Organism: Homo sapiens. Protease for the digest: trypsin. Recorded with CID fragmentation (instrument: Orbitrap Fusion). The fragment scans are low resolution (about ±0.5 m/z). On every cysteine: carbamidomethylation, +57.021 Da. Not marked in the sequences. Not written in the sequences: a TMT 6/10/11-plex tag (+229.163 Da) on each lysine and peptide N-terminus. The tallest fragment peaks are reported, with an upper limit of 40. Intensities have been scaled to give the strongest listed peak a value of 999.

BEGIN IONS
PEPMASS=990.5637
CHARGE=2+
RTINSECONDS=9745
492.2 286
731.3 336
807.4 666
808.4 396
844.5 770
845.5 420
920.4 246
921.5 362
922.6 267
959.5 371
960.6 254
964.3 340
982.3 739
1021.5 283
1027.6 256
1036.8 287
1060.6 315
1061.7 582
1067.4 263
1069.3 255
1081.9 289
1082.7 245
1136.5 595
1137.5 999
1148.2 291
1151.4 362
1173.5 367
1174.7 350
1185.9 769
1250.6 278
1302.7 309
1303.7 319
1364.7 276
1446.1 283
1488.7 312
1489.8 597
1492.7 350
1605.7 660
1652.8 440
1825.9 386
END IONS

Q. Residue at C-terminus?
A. K, lysine.

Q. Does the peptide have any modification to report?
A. No modifications to list.

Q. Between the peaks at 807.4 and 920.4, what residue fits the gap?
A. That is a gap of 113.0, so it matches leucine or isoleucine (L/I) (residue mass 113.1).

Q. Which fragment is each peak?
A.
844.5 y5
807.4 b4
1136.5 b7
845.5 y5 13C
808.4 b4 13C
959.5 y6
1173.5 y8
731.3 y4
1303.7 y9 13C
1060.6 y7
1488.7 y10
1302.7 y9
492.2 b2
1021.5 b6
960.6 y6 13C
920.4 b5

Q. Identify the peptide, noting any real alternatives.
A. VYWELTDLNQIK
Match confidence: firm
Lower-ranked matches: none